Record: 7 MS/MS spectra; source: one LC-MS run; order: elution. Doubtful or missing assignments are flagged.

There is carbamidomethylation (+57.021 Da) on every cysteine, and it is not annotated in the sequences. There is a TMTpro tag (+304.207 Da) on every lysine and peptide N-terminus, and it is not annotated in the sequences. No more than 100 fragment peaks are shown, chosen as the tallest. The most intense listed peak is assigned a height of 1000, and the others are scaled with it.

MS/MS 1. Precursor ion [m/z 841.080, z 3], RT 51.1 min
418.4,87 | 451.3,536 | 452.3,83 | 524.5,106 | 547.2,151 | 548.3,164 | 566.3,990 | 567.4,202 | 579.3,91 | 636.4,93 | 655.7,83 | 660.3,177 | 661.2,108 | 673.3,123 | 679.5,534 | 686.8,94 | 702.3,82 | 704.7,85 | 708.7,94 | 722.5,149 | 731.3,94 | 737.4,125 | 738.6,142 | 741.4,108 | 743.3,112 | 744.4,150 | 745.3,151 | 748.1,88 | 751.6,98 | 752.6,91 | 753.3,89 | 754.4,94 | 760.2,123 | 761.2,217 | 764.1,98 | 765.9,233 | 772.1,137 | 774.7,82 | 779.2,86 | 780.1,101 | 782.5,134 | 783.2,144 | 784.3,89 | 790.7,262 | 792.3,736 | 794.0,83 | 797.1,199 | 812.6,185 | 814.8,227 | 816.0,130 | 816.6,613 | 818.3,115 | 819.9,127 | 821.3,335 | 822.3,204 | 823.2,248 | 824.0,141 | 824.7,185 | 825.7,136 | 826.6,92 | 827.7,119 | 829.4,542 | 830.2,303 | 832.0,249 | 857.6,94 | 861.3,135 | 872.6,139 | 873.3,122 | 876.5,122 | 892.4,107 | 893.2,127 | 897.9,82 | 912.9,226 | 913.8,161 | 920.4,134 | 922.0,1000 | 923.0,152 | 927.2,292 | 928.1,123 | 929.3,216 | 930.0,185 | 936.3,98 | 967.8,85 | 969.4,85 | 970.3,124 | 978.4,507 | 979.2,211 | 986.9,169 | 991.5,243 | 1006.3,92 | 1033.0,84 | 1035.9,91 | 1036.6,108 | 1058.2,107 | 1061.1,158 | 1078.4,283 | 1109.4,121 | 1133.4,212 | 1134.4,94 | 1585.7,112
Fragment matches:
y1+: 451.3
y2+: 566.3
y3+: 679.5
y10++: 765.9
b1+: 418.4
b2+: 547.2
b3+: 660.3
b5+: 876.5
b6+: 991.5
b11+: 1585.7
b12++: 857.6
b13++: 922.0
b14++: 978.4
b15++: 1035.9
y2-H2O+: 548.3
b8-H3PO4++: 579.3
b9-H3PO4++: 636.4
b11-H3PO4++: 744.4
b15-H3PO4++: 986.9
y1+ isotope: 452.3
y2+ isotope: 567.4
Plausible peptides: {"LELSEDS(ph)PNSEQELDK": "uncertain", "LELSEDSPNS(ph)EQELDK": "uncertain"}

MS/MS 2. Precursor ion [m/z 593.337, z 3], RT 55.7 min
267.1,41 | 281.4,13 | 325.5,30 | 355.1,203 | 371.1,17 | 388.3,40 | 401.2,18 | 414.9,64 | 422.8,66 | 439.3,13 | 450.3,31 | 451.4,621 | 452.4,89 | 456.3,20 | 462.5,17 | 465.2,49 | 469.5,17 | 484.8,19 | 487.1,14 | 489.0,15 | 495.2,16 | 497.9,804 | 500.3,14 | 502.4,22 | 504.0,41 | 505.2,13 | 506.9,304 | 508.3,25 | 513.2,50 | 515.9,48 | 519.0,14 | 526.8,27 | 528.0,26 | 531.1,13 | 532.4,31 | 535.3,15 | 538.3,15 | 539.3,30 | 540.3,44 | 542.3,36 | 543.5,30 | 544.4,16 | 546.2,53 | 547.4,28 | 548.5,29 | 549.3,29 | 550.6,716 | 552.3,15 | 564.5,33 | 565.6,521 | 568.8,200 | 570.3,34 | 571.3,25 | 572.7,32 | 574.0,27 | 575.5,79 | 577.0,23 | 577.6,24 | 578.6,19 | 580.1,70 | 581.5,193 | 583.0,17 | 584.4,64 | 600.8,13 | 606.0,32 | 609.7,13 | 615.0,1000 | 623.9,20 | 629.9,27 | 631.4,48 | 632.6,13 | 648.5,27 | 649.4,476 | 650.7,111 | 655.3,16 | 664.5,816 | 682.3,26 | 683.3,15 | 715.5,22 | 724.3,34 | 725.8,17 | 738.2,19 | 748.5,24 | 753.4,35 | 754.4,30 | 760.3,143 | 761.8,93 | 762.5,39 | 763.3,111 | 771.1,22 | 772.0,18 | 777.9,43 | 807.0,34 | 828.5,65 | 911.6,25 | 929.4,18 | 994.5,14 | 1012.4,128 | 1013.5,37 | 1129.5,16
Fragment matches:
y1+: 451.4
y2+: 550.6
y3+: 649.4
y4+: 748.5
b4+: 715.5
b5+: 828.5
b8++: 565.6
b9++: 615.0
b10++: 664.5
b7-H2O++: 506.9
y1+ isotope: 452.4
Plausible peptides: {"S(ph)GDALTTVVVK": "probable"}

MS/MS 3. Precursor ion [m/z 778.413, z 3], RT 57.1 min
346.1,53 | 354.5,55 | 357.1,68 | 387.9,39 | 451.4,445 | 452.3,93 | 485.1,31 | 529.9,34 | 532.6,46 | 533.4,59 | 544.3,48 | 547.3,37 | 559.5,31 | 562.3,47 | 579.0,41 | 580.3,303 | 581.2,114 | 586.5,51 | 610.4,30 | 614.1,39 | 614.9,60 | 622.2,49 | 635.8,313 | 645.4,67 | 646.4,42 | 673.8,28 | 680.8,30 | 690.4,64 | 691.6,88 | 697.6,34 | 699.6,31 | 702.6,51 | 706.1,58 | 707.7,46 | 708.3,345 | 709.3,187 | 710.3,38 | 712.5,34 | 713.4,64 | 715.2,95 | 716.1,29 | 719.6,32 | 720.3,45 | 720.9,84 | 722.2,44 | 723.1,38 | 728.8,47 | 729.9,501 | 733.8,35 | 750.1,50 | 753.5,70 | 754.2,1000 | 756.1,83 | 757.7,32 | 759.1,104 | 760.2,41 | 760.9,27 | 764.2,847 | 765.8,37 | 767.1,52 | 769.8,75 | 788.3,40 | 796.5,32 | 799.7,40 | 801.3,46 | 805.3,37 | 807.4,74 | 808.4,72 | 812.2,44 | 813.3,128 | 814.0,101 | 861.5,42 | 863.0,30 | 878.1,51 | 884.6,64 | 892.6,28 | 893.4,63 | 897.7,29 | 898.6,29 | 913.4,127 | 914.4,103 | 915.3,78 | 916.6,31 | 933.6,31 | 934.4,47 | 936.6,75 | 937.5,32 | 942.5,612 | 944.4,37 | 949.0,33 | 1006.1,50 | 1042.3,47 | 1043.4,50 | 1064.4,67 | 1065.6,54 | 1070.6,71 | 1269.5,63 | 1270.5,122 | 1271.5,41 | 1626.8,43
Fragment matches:
y1+: 451.4
y2+: 580.3
y3+: 708.3
y4+: 807.4
y5+: 936.6
y6+: 1064.4
b6+: 913.4
b7+: 1042.3
b9+: 1269.5
b9++: 635.8
b11++: 764.2
b12++: 813.3
y2-H2O+: 562.3
b4-H3PO4+: 645.4
b8-H3PO4++: 529.9
b11-H3PO4++ or a4+: 715.2
y1+ isotope: 452.3
y2+ isotope: 581.2
y3+ isotope: 709.3
y5+ isotope: 937.5
y6+ isotope: 1065.6
Plausible peptides: {"SS(ph)AIGIENIQEVQEK": "favoured", "S(ph)SAIGIENIQEVQEK": "outside chance"}

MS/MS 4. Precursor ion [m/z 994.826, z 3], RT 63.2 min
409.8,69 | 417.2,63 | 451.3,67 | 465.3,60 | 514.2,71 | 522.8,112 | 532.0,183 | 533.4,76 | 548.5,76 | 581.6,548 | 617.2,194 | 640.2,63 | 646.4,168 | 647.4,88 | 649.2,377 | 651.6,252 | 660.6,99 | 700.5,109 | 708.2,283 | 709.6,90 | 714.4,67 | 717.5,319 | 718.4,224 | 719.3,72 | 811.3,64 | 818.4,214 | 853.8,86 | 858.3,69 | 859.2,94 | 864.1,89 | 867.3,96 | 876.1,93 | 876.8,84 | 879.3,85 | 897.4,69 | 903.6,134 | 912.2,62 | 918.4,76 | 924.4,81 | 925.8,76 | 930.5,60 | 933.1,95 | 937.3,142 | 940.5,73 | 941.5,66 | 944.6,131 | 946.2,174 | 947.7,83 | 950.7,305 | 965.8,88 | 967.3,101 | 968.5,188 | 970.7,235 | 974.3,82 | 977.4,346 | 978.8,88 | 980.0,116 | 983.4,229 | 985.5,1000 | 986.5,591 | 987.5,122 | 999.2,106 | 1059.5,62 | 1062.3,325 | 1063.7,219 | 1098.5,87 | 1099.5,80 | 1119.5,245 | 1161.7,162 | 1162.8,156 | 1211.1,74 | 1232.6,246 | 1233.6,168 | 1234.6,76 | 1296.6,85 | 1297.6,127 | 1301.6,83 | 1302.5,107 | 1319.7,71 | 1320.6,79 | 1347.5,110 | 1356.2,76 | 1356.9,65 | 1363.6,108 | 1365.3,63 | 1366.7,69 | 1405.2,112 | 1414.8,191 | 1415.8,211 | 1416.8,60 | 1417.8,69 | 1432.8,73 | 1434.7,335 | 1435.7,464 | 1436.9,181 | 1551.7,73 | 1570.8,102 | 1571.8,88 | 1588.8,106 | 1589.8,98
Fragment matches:
y4+: 514.2
y6+: 714.4
y9+: 985.5
y10+: 1098.5
y12+: 1296.6
y12++: 649.2
y16++: 876.1
b2+: 533.4
b3+: 646.4
b4+: 717.5
b5+: 818.4
b7+: 1062.3
b8+: 1161.7
b8++: 581.6
b9+: 1232.6
b10+: 1319.7
b11+: 1432.8
b23++: 1347.5
b24++: 1405.2
y9-H2O+: 967.3
y18-H3PO4++: 912.2
b10-H2O+: 1301.6
b11-H2O+: 1414.8
b13-H3PO4+: 1588.8
b16-H3PO4++: 950.7
b17-H3PO4++: 999.2
b24-H3PO4++: 1356.2
b3+ isotope: 647.4
y9+ isotope: 986.5
b9+ isotope: 1233.6
b13-H3PO4+ isotope: 1589.8
Plausible peptides: {"EVIATEDVASLSS(ph)PTLPSSSLSHDR": "favoured", "EVIATEDVASLS(ph)SPTLPSSSLSHDR": "outside chance"}

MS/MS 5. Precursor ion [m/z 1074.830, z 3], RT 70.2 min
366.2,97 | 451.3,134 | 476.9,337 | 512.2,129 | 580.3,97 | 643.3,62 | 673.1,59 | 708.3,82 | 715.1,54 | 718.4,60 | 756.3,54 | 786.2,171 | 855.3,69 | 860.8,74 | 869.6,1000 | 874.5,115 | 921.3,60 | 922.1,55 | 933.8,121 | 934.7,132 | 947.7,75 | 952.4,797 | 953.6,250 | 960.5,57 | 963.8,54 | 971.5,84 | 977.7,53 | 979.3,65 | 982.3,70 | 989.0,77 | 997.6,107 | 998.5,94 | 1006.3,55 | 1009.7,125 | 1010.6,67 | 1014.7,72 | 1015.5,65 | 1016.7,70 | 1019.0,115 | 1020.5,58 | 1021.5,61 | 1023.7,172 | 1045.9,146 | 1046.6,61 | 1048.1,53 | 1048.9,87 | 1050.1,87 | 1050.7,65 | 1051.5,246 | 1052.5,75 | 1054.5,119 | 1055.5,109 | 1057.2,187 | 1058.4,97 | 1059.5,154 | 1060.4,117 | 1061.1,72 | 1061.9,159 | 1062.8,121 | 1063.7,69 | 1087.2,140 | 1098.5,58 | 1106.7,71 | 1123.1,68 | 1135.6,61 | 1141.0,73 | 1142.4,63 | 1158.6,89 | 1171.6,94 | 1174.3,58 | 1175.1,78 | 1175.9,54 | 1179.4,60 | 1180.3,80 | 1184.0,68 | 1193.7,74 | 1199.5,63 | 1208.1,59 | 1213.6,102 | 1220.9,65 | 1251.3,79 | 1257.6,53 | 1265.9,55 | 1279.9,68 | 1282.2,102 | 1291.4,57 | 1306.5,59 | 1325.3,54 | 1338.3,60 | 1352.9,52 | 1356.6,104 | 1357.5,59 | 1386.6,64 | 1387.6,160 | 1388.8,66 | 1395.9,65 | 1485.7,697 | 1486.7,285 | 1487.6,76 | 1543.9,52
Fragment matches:
y1+: 451.3
y2+: 580.3
y3+: 708.3
y5+: 952.4
y5++: 476.9
y6+: 1023.7
y6++: 512.2
y12++: 869.6
y13++: 933.8
y17++: 1175.1
y19++: 1282.2
b5+: 874.5
b7+: 1098.5
b9+: 1356.6
b10+: 1485.7
b21++: 1386.6
b10-H3PO4+: 1387.6
b16-H3PO4++: 1051.5
b17-H3PO4++: 1087.2
y5+ isotope: 953.6
b9+ isotope: 1357.5
b10-H3PO4+ isotope: 1388.8
b10+ isotope: 1486.7
Plausible peptides: {"LLEDVGS(ph)EEEPEEDDEAPFQEK": "secure"}

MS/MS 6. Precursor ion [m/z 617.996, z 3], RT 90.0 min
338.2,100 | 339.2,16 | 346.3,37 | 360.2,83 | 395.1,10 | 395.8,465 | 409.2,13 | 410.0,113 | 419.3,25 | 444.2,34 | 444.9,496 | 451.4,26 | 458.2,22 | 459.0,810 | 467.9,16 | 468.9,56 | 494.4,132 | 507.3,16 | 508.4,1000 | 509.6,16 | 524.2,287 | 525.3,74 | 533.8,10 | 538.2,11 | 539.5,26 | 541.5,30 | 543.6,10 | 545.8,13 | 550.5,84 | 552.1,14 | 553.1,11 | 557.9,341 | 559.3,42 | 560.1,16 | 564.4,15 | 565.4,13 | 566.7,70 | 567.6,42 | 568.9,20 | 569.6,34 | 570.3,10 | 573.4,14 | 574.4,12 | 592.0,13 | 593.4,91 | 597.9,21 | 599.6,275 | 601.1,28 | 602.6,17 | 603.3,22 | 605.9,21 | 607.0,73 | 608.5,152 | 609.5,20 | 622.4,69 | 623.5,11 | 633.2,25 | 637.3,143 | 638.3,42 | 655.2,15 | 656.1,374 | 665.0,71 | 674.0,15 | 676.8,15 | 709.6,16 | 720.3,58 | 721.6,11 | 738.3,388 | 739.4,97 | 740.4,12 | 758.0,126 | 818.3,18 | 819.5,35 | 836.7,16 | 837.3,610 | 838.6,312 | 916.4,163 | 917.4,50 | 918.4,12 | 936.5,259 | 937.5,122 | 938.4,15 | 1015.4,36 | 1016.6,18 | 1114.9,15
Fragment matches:
y2+: 338.2
y3+: 524.2
y4+: 637.3
y5+: 738.3
y6+: 837.3
y6++: 419.3
y7+: 936.5
y7++: 468.9
b5+: 916.4
b6+: 1015.4
b6++: 508.4
b7++: 557.9
b9++: 665.0
b10++: 758.0
b3-H3PO4+: 622.4
b4-H3PO4++: 360.2
b7-H3PO4+: 1016.6
b8-H3PO4++: 559.3
b9-H2O++: 656.1
b8++ or y10-H3PO4++: 608.5
y3+ isotope: 525.3
b3-H3PO4+ isotope: 623.5
y4+ isotope: 638.3
y5+ isotope: 739.4
y7+ isotope: 937.5
Plausible peptides: {"AYT(ph)PVVVTLWYR": "secure"}

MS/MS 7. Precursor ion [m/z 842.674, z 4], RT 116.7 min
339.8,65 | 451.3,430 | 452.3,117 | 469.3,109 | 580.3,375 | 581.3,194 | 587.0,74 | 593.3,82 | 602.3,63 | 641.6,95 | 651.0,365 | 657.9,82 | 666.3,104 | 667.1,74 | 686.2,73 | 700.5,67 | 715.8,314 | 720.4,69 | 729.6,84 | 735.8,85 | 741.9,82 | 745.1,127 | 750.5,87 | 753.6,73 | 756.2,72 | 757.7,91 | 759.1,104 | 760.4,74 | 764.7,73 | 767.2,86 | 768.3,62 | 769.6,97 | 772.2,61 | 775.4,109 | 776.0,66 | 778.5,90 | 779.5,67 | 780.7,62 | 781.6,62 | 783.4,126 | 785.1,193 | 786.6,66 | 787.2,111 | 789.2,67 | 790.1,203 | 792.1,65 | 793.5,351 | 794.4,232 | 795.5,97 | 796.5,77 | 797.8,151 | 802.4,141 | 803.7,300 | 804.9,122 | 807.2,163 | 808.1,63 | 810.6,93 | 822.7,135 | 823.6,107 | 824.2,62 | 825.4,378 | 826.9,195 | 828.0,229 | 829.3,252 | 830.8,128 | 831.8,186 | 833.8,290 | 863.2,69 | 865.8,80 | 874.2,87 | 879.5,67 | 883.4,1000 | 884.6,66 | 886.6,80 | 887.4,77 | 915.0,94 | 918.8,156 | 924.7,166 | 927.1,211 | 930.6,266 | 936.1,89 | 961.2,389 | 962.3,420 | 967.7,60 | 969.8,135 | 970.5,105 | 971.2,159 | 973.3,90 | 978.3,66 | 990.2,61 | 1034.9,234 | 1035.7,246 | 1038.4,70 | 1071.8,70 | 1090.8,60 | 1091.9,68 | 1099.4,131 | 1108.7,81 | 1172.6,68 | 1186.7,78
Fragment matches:
y1+: 451.3
y2+: 580.3
y4+: 807.2
y13++: 883.4
b6+: 961.2
b16++: 978.3
b18++: 1108.7
y12-H2O++: 825.4
b12-H2O++: 793.5
b17++ or y16++: 1034.9
y17++ or b18-H2O++: 1099.4
y1+ isotope: 452.3
y4+ isotope: 808.1
Plausible peptides: {"SSS(ph)LSDPLEESSPIAAIFDTENLEK": "outside chance", "SS(ph)SLSDPLEESSPIAAIFDTENLEK": "outside chance", "SSSLS(ph)DPLEESSPIAAIFDTENLEK": "outside chance", "S(ph)SSLSDPLEESSPIAAIFDTENLEK": "outside chance"}

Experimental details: Sample source (organism): Mus musculus. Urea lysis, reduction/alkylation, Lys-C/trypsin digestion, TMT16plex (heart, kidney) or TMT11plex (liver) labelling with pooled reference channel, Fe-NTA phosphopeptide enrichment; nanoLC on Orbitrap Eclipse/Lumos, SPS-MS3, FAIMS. Sample details: strain: Collaborative Cross strains (mixed in multiplex); material: kidney; treatment: fasted 6 hours; extract: Fe-NTA phosphopeptide enrichment; multiplexed samples: male and female mice of 58 Collaborative Cross strains plus pooled reference. Peptides were produced with Lys-C as the protease. Precursor fragmentation: CID. MS2 resolution: low (0.5 m/z tolerance).